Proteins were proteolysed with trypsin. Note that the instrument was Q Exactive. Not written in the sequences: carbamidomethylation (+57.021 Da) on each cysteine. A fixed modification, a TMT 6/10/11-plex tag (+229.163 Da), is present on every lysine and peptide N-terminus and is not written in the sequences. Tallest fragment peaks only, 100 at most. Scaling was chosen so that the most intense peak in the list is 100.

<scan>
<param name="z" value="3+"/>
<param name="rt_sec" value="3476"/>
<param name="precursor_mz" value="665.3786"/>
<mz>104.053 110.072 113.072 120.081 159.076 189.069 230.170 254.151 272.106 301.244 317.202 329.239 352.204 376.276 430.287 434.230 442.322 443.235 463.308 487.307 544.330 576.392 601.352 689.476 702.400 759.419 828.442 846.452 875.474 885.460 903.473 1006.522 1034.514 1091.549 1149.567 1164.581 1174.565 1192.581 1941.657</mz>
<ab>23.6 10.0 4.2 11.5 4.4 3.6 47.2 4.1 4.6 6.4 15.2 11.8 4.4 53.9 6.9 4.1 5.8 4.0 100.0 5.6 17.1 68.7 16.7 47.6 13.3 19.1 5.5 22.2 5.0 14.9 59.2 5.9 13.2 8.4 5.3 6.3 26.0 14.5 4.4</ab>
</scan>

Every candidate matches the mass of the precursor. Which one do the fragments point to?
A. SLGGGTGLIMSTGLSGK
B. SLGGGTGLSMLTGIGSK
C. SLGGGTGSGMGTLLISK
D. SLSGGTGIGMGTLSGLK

C; SLGGGTGSGMGTLLISK. Matched b and y ions by option: 8 for A, 9 for B, 15 for C and 3 for D.

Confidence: 0.99
Fragment annotation: {"104.053": "immonium M", "159.076": "internal-GT", "189.069": "internal-GM", "230.170": "tag ion", "317.202": "b1", "376.276": "y1", "430.287": "b2", "463.308": "y2", "487.307": "b3", "544.330": "b4", "576.392": "y3", "601.352": "b5", "689.476": "y4", "702.400": "b6", "759.419": "b7", "828.442": "b8-H2O", "846.452": "b8", "875.474": "a9", "885.460": "b9-H2O", "903.473": "b9", "1006.522": "a10", "1034.514": "b10", "1164.581": "a12", "1174.565": "b12-H2O", "1192.581": "b12"}